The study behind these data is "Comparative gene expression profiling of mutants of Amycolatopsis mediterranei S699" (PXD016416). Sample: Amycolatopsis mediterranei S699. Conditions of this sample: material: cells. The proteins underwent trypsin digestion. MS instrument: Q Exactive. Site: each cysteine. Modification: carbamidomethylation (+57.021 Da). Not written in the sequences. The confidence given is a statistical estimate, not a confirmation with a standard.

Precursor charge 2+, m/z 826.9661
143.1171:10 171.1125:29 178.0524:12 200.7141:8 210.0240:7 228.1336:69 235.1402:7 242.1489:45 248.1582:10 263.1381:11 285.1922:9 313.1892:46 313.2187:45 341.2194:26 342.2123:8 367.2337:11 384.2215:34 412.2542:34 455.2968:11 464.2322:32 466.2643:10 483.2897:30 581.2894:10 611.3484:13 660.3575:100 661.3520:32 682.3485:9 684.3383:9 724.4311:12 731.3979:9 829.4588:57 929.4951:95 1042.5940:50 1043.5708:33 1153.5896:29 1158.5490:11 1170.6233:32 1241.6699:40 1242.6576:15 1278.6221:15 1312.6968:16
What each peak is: 143.1171: a2, 171.1125: b2, 228.1336: b3, 242.1489: QL internal, 248.1582: y2, 341.2194: b4, 384.2215: LAAQ internal, 412.2542: b5, 455.2968: a6, 464.2322: y4, 466.2643: PAPVT internal, 483.2897: b6, 581.2894: PAPVTD internal, 611.3484: b7, 660.3575: y6, 724.4311: b8, 731.3979: y7, 929.4951: y9, 1042.5940: y10, 1153.5896: y11-NH3, 1170.6233: y11, 1241.6699: y12, 1312.6968: y13
Best candidate: VAGLAAQLTPAPVTDTK, 0.99
Modified residues: none
Chemical formula: C73H125N19O24
Calculated monoisotopic mass: 1651.9145 Da
Explained intensity: 68%
Backbone bonds with an ion: 11 of 16
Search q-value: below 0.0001
Precursor neutral mass: 1651.918 Da